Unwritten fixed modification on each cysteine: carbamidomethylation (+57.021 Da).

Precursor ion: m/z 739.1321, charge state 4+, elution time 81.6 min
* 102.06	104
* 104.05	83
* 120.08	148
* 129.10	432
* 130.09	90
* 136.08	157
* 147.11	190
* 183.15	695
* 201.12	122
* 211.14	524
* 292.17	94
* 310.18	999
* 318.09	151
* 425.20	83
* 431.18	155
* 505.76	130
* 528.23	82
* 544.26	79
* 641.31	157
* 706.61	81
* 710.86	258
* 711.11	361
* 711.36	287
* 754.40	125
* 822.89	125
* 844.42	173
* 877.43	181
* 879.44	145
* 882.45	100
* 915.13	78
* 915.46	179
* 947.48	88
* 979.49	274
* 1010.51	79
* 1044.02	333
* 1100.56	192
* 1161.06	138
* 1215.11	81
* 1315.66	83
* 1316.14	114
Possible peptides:
1. LPLSDDLLESLLSRFEDSEKQIDYK: very high, 99%
Modifications: none
Chemical formula: C131H209N31O46
Calculated monoisotopic mass: 2952.4968 Da
Error: +0.8 ppm
Backbone bonds with an ion: 13 of 24
Protein: EF-hand domain-containing family member C2 (EFHC2, Q5JST6)
Species: Homo sapiens
Residues whose order the peaks leave open: S4-D6, S10-L11, S13-D17, S18-I22
Assignments:
* 310.18 = y2
* 183.15 = a2
* 211.14 = b2
* 129.10 = y1-18
* 711.11 = y24^4+ 13C
* 1044.02 = y17^2+
* 711.36 = y24^4+ 13C2
* 979.49 = y16^2+
* 710.86 = y24^4+
* 1100.56 = y18^2+
* 147.11 = y1
* 877.43 = y22^3+
* 136.08 = imm Y
* 641.31 = b6
* 431.18 = LSDD internal
* 318.09 = SDD internal
* 120.08 = imm F
* 879.44 = y14^2+
* 505.76 = y8^2+
* 754.40 = b7
* 822.89 = y13^2+
* 201.12 = LS internal
* 102.06 = imm E
* 292.17 = y2-18
* 130.09 = y1-17
* 947.48 = y24^3+
* 1315.66 = y22^2+
* 425.20 = y3
* 528.23 = PLSDD internal
* 1010.51 = y8
* 915.13 = y23^3+

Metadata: The sample under study is from Homo sapiens. The sample: material: ejaculated spermatozoa. The sample was digested using trypsin. Peptide fragmentation: HCD.